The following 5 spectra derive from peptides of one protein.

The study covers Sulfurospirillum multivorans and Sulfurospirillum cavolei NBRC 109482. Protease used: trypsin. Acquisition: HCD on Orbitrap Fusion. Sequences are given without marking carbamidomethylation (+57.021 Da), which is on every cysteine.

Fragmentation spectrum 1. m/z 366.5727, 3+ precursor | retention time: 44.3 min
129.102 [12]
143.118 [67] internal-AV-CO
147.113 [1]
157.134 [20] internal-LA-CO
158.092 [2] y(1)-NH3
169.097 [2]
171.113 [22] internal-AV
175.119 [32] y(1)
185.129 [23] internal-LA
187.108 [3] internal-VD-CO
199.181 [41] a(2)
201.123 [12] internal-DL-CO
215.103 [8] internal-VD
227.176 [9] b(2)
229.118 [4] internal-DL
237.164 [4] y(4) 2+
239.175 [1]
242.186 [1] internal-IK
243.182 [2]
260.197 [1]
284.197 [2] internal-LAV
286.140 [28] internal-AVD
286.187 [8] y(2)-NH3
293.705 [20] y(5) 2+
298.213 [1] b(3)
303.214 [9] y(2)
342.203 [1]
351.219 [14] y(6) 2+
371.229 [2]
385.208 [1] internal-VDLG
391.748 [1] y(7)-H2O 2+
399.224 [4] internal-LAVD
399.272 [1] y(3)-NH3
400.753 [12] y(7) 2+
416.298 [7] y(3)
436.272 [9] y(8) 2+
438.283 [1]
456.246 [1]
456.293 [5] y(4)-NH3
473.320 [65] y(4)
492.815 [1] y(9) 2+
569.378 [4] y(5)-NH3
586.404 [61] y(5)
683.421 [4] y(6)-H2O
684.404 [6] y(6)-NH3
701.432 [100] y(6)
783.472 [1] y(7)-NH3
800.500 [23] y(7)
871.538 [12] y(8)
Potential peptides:
1. ILAVDLGIKR	firm

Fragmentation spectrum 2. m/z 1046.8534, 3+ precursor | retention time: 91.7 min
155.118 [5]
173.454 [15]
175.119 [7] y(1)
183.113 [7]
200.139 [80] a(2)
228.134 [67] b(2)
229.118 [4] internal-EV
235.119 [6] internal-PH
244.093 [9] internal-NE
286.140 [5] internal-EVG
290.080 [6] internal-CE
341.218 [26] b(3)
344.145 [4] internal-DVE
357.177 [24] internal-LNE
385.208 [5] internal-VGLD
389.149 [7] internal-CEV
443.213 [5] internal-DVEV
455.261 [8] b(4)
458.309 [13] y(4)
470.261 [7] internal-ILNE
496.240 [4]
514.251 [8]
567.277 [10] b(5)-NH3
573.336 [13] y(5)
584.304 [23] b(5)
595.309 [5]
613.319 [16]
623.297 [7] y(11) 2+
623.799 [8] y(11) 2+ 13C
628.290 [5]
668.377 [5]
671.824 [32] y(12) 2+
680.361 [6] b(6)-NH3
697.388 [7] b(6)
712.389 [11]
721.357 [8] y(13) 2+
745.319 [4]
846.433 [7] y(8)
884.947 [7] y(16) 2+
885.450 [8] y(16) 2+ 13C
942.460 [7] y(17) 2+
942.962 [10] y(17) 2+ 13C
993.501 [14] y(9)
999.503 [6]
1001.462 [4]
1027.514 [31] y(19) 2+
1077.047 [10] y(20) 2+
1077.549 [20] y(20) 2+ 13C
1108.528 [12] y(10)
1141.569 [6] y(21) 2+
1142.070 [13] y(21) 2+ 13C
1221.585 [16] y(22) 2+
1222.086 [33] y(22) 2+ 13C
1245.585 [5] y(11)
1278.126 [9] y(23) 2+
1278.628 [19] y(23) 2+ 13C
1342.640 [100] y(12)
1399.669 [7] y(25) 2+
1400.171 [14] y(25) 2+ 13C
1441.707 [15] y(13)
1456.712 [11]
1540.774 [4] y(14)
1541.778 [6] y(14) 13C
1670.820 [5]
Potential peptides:
1. NILNELCEVGLDVEVVPHDFSADDVIAR	firm

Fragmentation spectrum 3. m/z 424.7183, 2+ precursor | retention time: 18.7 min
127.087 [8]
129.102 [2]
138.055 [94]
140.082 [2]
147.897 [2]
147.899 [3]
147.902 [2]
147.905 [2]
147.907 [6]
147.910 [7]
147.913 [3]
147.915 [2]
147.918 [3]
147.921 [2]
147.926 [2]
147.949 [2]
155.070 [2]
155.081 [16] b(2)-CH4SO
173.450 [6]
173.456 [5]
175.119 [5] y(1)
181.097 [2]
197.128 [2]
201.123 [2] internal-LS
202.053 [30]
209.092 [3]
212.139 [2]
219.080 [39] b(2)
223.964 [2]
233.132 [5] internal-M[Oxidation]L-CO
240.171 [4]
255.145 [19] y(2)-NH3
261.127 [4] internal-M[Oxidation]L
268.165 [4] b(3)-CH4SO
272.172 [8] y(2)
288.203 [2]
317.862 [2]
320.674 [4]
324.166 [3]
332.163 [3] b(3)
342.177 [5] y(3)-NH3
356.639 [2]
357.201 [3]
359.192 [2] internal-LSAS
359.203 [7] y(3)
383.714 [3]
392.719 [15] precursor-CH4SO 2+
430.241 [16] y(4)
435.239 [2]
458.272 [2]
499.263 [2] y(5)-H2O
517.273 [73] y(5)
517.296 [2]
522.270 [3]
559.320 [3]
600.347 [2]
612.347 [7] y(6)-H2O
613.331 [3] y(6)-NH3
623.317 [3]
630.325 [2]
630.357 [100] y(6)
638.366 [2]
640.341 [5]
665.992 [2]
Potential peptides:
1. AM[Oxidation]LSASPR	firm

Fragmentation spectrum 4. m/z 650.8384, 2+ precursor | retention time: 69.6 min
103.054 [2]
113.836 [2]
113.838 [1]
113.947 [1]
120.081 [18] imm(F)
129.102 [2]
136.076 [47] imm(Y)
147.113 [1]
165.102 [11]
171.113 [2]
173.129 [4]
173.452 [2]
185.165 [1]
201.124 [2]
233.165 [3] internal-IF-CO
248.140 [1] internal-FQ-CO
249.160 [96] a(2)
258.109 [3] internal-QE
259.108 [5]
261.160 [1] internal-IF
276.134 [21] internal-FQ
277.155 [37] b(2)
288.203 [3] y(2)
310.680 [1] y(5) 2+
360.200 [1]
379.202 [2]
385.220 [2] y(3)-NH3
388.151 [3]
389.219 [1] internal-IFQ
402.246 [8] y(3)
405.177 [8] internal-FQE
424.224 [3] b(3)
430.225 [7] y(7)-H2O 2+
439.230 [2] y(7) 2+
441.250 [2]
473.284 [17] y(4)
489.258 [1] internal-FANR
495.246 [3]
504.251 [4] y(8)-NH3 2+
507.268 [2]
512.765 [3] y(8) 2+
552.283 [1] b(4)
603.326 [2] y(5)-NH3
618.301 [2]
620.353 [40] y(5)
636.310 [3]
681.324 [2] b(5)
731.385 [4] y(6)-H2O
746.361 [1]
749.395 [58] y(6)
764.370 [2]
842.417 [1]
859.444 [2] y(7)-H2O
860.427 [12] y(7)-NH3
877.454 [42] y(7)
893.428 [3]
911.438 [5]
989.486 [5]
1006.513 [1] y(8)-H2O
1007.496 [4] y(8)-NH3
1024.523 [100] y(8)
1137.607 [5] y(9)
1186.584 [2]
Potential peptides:
1. YIFQEFANRL	firm

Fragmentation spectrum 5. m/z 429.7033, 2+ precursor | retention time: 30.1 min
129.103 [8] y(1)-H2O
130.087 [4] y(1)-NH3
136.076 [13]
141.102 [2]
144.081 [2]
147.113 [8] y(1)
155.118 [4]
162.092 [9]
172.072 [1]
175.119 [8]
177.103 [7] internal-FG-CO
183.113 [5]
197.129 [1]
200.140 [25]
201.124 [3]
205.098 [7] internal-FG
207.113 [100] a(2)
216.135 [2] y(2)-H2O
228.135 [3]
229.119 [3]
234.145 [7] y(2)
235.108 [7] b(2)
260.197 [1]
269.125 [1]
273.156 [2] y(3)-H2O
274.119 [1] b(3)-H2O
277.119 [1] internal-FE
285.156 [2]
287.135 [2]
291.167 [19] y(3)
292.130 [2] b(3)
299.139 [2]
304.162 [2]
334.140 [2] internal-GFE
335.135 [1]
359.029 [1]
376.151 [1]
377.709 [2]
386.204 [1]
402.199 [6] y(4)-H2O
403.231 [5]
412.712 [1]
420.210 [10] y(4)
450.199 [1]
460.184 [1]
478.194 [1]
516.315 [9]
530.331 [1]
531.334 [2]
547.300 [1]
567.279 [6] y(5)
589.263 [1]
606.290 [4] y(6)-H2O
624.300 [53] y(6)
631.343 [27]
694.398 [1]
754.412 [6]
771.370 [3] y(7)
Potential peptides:
1. SFGFEGSK	firm

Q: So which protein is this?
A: Carbamoyl phosphate synthase small chain (carA, A0AA86E0F3, Sulfurospirillum multivorans).

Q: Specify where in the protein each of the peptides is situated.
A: SFGFEGSK (20-27), AMLSASPR (145-152), ILAVDLGIKR (193-202), NILNELCEVGLDVEVVPHDFSADDVIAR (203-230), YIFQEFANRL (367-376).

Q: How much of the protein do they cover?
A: Of 376 residues, they cover 64 (17%).